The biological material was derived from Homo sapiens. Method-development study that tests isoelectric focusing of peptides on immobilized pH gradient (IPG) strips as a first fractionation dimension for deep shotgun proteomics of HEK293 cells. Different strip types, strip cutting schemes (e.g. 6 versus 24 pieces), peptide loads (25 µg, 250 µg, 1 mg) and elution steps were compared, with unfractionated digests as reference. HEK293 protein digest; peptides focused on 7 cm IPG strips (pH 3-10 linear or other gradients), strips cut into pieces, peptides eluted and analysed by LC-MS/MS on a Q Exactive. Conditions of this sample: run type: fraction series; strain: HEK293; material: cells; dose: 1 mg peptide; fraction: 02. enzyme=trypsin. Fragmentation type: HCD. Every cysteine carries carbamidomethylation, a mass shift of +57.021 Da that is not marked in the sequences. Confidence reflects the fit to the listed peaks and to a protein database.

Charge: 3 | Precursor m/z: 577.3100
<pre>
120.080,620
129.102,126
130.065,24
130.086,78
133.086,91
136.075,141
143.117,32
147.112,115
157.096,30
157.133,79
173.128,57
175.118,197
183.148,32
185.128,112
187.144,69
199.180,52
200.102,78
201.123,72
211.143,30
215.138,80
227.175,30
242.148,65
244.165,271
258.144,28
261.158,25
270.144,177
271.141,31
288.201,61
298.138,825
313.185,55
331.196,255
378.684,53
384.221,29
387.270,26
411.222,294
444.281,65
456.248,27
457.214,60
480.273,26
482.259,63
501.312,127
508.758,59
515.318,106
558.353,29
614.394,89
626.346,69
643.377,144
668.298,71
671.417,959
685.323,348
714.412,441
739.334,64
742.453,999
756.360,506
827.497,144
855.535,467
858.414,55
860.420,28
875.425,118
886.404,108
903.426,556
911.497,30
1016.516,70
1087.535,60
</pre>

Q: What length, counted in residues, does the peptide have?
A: 15 residues long.

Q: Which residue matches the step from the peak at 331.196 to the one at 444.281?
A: The spacing of 113.085 matches leucine or isoleucine (L/I), whose residue mass is 113.084.

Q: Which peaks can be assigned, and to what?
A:
imm F	120.08
b7+	903.43
b6+	756.36
y7+	714.41
b5+	685.32
y2+	244.17
y3+	331.20
y8+	827.50
y6+	643.38
y1-H2O+	129.10
y1+	147.11
LA internal	185.13
b7-NH3+	886.40
y5+	515.32
LA-CO internal	157.13
AQ internal	200.10
y1-NH3+	130.09
LS internal	201.12
b5-NH3+	668.30
b8+	1016.52
y6-NH3+	626.35
y4+	444.28
b6-NH3+	739.33
b3+	457.21
b9+	1087.54
b8++	508.76
LS-CO internal	173.13
y3-H2O+	313.19
b6++	378.68
AQA internal	271.14
y3-H2O++	157.10
LAQA internal	384.22
FL internal	261.16

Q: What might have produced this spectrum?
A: (+43.01)-RQELDAFLAQALSPK [99%]

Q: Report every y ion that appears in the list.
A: y1, y2, y3, y4, y5, y6, y7 and y8.

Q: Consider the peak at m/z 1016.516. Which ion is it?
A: The identity of the m/z 1016.516 peak is b8+: the first 8 residues (RQELDAFL), charge 1+.